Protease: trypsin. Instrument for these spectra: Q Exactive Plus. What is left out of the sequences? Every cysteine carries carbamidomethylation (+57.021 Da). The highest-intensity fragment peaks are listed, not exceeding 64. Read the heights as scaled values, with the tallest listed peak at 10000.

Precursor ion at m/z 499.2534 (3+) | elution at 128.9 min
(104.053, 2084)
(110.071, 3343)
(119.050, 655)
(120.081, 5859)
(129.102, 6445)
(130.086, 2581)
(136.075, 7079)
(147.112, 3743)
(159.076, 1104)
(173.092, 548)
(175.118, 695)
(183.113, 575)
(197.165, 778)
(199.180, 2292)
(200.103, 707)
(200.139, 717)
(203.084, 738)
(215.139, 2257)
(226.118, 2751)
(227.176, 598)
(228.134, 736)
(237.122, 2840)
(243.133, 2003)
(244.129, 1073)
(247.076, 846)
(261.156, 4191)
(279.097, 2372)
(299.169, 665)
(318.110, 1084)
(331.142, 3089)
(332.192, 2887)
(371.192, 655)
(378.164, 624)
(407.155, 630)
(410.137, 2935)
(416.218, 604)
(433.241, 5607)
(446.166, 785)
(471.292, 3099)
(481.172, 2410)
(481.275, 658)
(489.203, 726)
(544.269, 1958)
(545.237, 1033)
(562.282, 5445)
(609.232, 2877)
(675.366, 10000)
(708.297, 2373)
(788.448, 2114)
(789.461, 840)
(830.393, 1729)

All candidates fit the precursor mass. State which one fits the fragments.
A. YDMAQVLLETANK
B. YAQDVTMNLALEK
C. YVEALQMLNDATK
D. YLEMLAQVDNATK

Final answer: A, YDMAQVLLETANK.

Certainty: secure, 99%
Assignments:
y(1)+ 147.112
y(2)+ 261.156
y(3)+ 332.192
y(4)+ 433.241
y(5)+ 562.282
y(6)+ 675.366
y(7)+ 788.448
b(2)+ 279.097
b(3)+ 410.137
b(4)+ 481.172
b(5)+ 609.232
b(6)+ 708.297
y(1)-H2O+ 129.102
y(1)-NH3+ 130.086
y(2)-NH3+ 244.129
y(4)-NH3+ 416.218
y(5)-H2O+ 544.269
internal TA 173.092
internal LL-CO 199.180
internal AQ 200.103
internal QV-CO 200.139
internal MA 203.084
internal LE-CO 215.139
internal LL 227.176
internal QV 228.134
internal LE 243.133
internal DM 247.076
internal AQV 299.169
internal DMA 318.110
internal MAQ 331.142
internal DMAQ 446.166
imm(M) 104.053
imm(Y) 136.075